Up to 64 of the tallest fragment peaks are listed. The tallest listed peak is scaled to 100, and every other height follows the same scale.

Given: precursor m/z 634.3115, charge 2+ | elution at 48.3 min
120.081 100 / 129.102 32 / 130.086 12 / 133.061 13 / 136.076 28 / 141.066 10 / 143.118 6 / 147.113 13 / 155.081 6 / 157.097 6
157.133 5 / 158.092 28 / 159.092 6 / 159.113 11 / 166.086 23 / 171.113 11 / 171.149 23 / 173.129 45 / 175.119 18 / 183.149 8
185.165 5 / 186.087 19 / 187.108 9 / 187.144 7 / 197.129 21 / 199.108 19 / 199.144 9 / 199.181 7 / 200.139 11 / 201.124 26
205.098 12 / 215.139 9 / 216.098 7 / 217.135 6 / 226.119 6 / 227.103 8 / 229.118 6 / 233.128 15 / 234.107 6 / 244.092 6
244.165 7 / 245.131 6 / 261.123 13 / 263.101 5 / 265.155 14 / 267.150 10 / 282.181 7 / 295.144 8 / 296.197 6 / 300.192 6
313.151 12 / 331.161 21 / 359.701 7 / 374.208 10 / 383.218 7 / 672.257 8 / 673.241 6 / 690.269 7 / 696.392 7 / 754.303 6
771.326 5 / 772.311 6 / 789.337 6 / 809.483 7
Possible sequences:
- NASTDNSVITVF - 90%
Mods: none; Formula: C54H86N14O21; Calculated mass: 1266.6092 Da; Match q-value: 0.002; Taxon: Mus musculus; Precursor neutral mass: 1266.608 Da; Peptide ends: one end was not made by the enzyme
Fragment assignments: immonium F at 120.081 | a2 at 158.092 | y1 at 166.086 | b2 at 186.087 | y2 at 265.155 | int. SVI-H2O at 282.181 | int. SVI at 300.192 | b7-H2O at 672.257 | b7-NH3 at 673.241 | b7 at 690.269 | b8-H2O at 771.326 | b8-NH3 at 772.311 | b8 at 789.337

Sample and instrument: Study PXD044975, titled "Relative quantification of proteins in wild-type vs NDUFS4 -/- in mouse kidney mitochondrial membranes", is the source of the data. The sample material stems from Mus musculus. Kidney mitochondrial membranes (20 µg) digested with trypsin in 0.5% deoxycholate for 48 h; deoxycholate removed by ethyl acetate extraction; nano C18 reverse-phase LC, 84 min gradient; Q Exactive Plus, HCD top-10 DDA, label-free. Sample conditions: material: kidney mitochondrial membranes; genotype: wild type; health: healthy; time: age 4-5 weeks. Protease used: trypsin. Fragmentation: HCD.